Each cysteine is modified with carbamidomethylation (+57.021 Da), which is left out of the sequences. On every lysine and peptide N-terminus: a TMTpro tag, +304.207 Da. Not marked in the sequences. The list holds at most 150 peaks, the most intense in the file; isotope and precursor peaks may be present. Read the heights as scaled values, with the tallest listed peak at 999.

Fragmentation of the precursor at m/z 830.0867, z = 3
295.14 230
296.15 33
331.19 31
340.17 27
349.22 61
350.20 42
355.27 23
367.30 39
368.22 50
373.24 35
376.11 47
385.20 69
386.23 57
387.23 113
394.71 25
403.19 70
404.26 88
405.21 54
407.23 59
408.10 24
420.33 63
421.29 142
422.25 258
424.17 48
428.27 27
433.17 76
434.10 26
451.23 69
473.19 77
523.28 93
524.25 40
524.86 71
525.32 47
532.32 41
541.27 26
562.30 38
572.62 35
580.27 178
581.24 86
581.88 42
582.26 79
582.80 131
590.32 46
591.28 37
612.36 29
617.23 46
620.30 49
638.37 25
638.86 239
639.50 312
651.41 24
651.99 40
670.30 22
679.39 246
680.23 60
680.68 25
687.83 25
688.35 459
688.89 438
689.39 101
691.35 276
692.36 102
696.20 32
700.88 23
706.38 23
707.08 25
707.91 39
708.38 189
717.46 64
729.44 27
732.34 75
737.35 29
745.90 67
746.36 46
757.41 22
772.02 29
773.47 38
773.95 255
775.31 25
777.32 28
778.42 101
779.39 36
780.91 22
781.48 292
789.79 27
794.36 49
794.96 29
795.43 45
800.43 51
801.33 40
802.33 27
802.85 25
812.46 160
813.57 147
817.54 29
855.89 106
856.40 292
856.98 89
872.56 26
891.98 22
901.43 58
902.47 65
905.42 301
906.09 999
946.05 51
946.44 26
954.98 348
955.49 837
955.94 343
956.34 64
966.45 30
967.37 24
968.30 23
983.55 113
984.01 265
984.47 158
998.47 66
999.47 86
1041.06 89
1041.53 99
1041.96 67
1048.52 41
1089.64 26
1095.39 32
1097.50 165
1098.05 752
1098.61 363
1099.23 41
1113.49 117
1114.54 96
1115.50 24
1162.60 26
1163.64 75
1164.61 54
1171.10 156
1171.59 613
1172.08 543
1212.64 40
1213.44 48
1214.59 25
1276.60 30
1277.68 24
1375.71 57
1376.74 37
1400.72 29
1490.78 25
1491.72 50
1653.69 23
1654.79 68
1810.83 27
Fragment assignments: 295.14 (y2) | 523.28 (y4) | 580.27 (y5) | 679.39 (y6) | 778.42 (y7) | 998.47 (y9) | 1113.49 (y10) | 1212.64 (y11) | 420.33 (b1) | 620.30 (b3) | 691.35 (b4) | 901.43 (b6) | 1048.52 (b7) | 1163.64 (b8) | 1276.60 (b9) | 638.86 (b9++) | 1375.71 (b10) | 688.35 (b10++) | 1490.78 (b11) | 1653.69 (b12) | 856.40 (b13++) | 905.42 (b14++) | 955.49 (b15++) | 983.55 (b16++) | 1041.06 (b17++) | 1098.05 (b18++) | 1171.59 (b19++) | 562.30 (y5-H2O) | 524.25 (y4 isotope) | 581.24 (y5 isotope) | 680.23 (y6 isotope) | 692.36 (b4 isotope) | 779.39 (y7 isotope) | 1114.54 (y10 isotope) | 1164.61 (b8 isotope) | 1277.68 (b9 isotope) | 1376.74 (b10 isotope)
Match: DAEAPIFDLVDYGVVGDLFE (strong)
Calculated monoisotopic mass: 2487.2382 Da; Intensity explained: 38%; Bond coverage: 17 of 19; Protein: Electron transfer flavoprotein, alpha subunit (KY5_0896c, A0A291Q368); Location: 287-306; Cleavage: one end was not made by the enzyme; Order not fixed by the main ion series: A2-E3, P5-I6

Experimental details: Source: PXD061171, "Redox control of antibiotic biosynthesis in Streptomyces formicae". Sample species: Streptomyces formicae. The sample: material: whole-cell biomass; medium: SFM agar; time: 5 days growth. Protein digestion was performed with trypsin. MS/MS on Orbitrap Eclipse, fragmentation by CID. Expect fragment mass errors of up to 0.5 m/z.